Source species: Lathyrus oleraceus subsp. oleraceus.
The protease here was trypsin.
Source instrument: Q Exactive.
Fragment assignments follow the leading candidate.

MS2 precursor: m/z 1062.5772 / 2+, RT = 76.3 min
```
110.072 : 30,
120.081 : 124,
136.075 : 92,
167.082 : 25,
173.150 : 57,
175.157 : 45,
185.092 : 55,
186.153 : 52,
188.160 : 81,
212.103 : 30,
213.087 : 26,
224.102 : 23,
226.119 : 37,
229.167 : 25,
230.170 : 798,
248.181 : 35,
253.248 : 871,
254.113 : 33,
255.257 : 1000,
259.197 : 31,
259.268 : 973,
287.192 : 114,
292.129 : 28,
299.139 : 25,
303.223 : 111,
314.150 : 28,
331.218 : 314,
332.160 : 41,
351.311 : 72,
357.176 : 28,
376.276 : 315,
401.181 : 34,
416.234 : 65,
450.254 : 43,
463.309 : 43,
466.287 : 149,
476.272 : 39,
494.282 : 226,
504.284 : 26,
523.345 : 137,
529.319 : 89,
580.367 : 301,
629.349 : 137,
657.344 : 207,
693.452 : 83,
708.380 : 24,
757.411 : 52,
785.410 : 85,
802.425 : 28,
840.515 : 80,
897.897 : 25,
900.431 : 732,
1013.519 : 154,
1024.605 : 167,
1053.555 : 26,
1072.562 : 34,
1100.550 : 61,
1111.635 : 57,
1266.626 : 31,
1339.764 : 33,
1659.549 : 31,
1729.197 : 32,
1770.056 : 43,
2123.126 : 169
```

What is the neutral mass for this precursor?
From (m/z − 1.00728) × 2 we get 2123.140 Da.

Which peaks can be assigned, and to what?
376.28: y(1)+, 523.35: y(2)+, 580.37: y(3)+, 693.45: y(4)+, 840.52: y(5)+, 1024.61: y(7)+, 1111.64: y(8)+, 1339.76: y(10)+, 331.22: b(1)+, 494.28: b(2)+, 657.34: b(3)+, 785.41: b(4)+, 900.43: b(5)+, 1013.52: b(6)+, 1100.55: b(7)+, 476.27: b(2)-H2O+, 1266.63: b(9)-H2O+, 303.22: a(1)+, 466.29: a(2)+, 629.35: a(3)+, 757.41: a(4)+, 167.08: internal SP-H2O, 185.09: internal SP, 292.13: internal YQ, 314.15: internal PSF-H2O, 332.16: internal PSF, 357.18: internal QDI, 120.08: imm F, 136.08: imm Y, 230.17: cleaved tag

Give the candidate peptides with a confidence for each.
1. (+229.16)-TYYQDISPSFLGFK(+229.16) - confident